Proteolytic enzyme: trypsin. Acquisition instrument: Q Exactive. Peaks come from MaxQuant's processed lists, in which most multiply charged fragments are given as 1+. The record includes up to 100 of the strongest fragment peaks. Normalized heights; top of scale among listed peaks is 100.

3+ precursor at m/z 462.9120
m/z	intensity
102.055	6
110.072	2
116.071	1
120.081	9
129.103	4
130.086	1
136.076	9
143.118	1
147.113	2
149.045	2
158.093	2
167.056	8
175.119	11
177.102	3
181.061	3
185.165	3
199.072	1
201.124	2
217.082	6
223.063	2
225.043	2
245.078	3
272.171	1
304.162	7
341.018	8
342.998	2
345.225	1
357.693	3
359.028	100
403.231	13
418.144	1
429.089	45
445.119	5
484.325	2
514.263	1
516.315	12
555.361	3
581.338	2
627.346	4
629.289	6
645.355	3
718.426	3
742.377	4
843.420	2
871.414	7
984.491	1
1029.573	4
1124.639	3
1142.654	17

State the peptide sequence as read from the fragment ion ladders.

Converting the precursor at m/z 462.9120 (3+) to neutral mass gives 1385.714 Da.

The y series is read from the C-terminus and starts from water plus a proton (19.018):
y1 175.119: +156.101 = R
y2 304.162: +129.043 = E
y3 403.231: +99.069 = V
y4 516.315: +113.084 = L/I
y5 645.355: +129.040 = E
y ion 1029.573: +384.218 = unidentified residues
y ion 1142.654: +113.081 = L/I
Intact peptide (MH+) less the final y ion: 244.07 = perhaps D + E (order unknown)

With a proton (1.007) as the starting point, the b ladder from the N-terminus reads:
b2 245.078: +244.071 = perhaps D + E, or M(+15.99) + P (order unknown)
b4 514.263: +269.185 = perhaps L/I + R (order unknown)
b5 629.289: +115.026 = D
b6 742.377: +113.088 = L/I
b7 871.414: +129.037 = E
b8 984.491: +113.077 = L/I
Subtracting water and the last b ion from MH+: 384.22 = unidentified residues

Across the two ladders, b 514.263 to the complement of y 1029.573: 156.11 = R

Putting the steps together: <gap 244.071>LRDLELVER. This is not a full sequence. Each L may be isoleucine.

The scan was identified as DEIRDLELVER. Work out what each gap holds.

244.071 Da is DE, whose residues add up to 244.070.
Total: 1385.715 Da calculated, 1385.714 Da from the precursor.

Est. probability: 99%
Peak annotations: [(102.055, "Imm-E"), (158.093, "y1-NH3"), (175.119, "y1"), (217.082, "a2"), (245.078, "b2"), (304.162, "y2"), (403.231, "y3"), (514.263, "b4"), (516.315, "y4"), (627.346, "y5-H2O"), (629.289, "b5"), (645.355, "y5"), (742.377, "b6"), (843.420, "a7"), (871.414, "b7"), (984.491, "b8"), (1029.573, "y8"), (1124.639, "y9-H2O"), (1142.654, "y9")]